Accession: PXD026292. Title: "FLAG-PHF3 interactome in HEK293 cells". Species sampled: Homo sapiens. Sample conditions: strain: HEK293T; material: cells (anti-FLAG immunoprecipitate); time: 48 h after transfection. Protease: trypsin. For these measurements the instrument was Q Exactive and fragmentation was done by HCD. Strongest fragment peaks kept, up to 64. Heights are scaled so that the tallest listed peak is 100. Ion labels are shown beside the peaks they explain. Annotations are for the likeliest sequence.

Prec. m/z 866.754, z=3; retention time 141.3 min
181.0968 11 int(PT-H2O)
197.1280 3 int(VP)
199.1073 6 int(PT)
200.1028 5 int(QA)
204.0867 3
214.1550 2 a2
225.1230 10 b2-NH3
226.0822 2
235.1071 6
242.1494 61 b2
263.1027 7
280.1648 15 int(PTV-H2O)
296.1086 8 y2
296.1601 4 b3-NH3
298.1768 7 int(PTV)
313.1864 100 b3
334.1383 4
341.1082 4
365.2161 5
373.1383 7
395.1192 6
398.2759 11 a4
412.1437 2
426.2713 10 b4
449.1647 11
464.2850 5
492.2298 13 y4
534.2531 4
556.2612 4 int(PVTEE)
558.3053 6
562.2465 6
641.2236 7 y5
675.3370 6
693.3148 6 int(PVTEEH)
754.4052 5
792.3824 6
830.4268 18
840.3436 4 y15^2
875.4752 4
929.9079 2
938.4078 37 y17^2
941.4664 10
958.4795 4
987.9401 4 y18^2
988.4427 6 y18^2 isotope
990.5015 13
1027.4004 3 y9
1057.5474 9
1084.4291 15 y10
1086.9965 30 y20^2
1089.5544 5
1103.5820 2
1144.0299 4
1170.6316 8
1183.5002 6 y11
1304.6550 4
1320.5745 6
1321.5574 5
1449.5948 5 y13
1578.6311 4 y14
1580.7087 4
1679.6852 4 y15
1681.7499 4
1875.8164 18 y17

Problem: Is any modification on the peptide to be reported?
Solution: Yes. Modification entry: methylthio (MMTS) blocking on C20 and methylthio (MMTS) blocking on C23.

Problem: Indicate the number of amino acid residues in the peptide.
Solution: Length: 24 residues.

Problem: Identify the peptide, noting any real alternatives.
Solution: IQALPTVPVTEEHVGSGLEC[Methylthio]PVC[Methylthio]K [0.99]

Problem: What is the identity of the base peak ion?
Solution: mz=313.1864; ion=b3; description=the first 3 residues (IQA), charge 1+

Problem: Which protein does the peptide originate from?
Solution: E3 ubiquitin-protein ligase RNF126 (RNF126, Q9BV68), residues 210 to 233.

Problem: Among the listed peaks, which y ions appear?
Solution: y2, y4, y5, y9, y10, y11, y13, y14, y15, y17, y18 and y20.